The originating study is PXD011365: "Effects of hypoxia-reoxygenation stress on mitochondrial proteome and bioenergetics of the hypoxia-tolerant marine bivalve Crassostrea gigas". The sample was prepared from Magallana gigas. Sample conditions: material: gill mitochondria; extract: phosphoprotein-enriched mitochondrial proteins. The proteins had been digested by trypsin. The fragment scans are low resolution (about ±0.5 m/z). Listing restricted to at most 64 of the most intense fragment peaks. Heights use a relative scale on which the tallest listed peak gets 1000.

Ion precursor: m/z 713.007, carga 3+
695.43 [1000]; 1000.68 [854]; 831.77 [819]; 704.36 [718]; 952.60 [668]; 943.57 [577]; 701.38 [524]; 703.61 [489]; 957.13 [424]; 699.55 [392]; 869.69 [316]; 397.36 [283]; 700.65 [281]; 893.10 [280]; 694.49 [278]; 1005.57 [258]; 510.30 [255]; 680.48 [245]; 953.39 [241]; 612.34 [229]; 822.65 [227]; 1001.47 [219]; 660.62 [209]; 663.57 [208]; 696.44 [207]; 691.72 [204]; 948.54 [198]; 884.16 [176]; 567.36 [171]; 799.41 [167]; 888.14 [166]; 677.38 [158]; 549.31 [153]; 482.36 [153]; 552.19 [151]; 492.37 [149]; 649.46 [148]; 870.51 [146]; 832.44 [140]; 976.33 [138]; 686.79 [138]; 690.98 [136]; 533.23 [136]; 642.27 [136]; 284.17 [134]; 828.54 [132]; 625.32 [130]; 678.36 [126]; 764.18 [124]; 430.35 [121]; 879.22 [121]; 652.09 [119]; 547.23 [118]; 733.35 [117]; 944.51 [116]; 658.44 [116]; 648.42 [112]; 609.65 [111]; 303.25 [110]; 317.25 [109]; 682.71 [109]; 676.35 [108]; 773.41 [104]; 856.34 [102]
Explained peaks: y11++ (642.27) | y6 (676.35) | b11++ (682.71) | y12++ (699.55) | y13++ (764.18) | y7 (773.41) | y14++ (828.54) | b14++ (831.77) | b15++ (888.14) | y15++ (893.10) | b16-H2O++ (943.57) | b16++ (952.60) | y16++ (957.13) | y17++ (1000.68)
Peptide: HSQEEENRPEQPTVLESK
Conf.: high, 99%
Molecular formula: C88H141N27O35
Calculated monoisotopic mass: 2136.0083 Da
Cleavages seen: 12 of 17
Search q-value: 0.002